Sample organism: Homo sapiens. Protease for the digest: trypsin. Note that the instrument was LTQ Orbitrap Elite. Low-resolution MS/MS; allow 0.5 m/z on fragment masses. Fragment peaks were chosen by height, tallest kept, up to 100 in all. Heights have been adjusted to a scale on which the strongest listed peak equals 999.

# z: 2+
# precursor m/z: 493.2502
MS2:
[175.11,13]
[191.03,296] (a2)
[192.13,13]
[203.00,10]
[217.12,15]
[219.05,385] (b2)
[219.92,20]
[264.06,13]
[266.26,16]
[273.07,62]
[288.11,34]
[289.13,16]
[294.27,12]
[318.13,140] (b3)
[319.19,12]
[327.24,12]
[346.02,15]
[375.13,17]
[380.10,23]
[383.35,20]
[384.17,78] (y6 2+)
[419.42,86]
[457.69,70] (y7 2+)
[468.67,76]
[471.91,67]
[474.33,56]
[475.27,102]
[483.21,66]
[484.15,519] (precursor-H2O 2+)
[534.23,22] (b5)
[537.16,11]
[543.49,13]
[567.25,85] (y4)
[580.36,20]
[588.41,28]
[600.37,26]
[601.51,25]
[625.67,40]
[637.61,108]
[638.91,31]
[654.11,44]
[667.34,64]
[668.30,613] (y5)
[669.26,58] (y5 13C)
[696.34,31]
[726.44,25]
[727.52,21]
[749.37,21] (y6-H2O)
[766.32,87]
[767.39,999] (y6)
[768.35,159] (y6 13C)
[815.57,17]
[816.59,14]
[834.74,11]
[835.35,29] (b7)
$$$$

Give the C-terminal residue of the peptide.
Lysine, written K.

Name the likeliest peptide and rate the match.
AFVTDWDK[+4.0251]
Match confidence: 0.99
Close rivals: n/a

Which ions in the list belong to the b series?
b2, b3, b5 and b7.